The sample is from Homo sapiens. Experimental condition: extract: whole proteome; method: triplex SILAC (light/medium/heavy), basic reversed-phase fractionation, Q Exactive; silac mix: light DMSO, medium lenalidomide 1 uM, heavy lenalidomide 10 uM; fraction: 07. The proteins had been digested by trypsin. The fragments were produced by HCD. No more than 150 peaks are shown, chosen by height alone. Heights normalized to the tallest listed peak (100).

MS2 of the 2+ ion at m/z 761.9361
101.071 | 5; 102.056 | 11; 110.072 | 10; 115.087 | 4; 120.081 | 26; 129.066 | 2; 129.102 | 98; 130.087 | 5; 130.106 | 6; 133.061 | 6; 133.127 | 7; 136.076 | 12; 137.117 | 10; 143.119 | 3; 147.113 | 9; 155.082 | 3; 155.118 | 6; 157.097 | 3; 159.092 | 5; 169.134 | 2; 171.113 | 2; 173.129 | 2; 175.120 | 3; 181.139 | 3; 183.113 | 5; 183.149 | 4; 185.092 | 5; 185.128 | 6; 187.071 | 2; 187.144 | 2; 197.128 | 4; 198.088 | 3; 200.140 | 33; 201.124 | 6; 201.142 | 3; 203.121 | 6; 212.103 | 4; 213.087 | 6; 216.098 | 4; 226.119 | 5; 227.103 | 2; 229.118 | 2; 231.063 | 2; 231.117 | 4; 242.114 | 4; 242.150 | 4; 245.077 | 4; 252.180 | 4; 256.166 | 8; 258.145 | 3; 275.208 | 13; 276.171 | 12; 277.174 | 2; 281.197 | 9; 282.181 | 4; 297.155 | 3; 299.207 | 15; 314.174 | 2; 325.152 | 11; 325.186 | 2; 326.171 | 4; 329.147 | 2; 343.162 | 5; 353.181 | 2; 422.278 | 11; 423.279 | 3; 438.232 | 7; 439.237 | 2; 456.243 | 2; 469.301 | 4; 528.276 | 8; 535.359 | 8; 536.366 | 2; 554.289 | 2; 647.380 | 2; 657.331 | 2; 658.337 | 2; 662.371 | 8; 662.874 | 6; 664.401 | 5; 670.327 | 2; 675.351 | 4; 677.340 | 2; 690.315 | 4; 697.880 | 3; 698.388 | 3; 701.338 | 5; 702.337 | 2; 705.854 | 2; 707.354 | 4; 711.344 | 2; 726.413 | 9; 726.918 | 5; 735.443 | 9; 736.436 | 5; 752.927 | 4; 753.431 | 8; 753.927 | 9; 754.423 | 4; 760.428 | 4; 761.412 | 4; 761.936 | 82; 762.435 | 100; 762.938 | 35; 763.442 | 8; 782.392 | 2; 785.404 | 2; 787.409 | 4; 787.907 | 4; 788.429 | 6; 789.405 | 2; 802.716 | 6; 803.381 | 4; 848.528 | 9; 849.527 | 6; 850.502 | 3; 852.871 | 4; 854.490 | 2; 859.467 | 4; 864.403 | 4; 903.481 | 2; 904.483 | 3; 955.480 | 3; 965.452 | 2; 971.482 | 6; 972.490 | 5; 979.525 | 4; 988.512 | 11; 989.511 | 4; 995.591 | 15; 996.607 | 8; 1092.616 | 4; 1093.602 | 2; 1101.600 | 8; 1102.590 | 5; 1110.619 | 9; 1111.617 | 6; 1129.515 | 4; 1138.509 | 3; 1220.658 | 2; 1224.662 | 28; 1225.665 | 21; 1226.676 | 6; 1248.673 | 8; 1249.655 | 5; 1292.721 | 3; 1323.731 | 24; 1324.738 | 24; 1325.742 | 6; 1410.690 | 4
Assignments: immonium E at 102.056, immonium F at 120.081, y1-H2O at 129.102, y1-NH3 at 130.087, y1-H2O iso1 at 130.106, y1 at 147.113, b2-NH3 at 183.113, internal LA at 185.128, b2 at 200.140, b2 iso1 at 201.142, y2 at 275.208, internal FK at 276.171, internal FK iso1 at 277.174, b3-H2O at 281.197, b3-NH3 at 282.181, b3 at 299.207, internal VND at 329.147, y3 at 422.278, y3 iso1 at 423.279, b5 at 528.276, y4 at 535.359, y4 iso1 at 536.366, y5-NH3 at 647.380, b6-H2O at 657.331, y11^2+ at 662.371, y11^2+ iso1 at 662.874, y5 at 664.401, b6 at 675.351, y12^2+ at 726.413, y12^2+ iso1 at 726.918, y6 at 735.443, prec-H2O^2+ at 752.927, prec-NH3^2+ at 753.431, prec-NH3^2+ iso1 at 753.927, prec-NH3^2+ iso2 at 754.423, prec^2+ at 761.936, prec^2+ iso1 at 762.435, prec^2+ iso2 at 762.938, prec^2+ iso3 at 763.442, b7 at 788.429, y7 at 848.528, y7 iso1 at 849.527, b8 at 859.467, b9-NH3 at 971.482, b9-NH3 iso1 at 972.490, b9 at 988.512, b9 iso1 at 989.511, y8 at 995.591, y9-H2O at 1092.616, y9-NH3 at 1093.602, b10 at 1101.600, y9 at 1110.619, y9 iso1 at 1111.617, y10 at 1224.662, y10 iso1 at 1225.665, y10 iso2 at 1226.676, b11 at 1248.673, y11 at 1323.731, y11 iso1 at 1324.738, y11 iso2 at 1325.742
Hits:
1. AKVNDFLAEIFKK	very high, 99%
Modifications: none
Theoretical neutral mass: 1521.8555 Da
Share of listed intensity explained: 70%
Cleavages seen: 12 of 12
Residues whose order the peaks leave open: none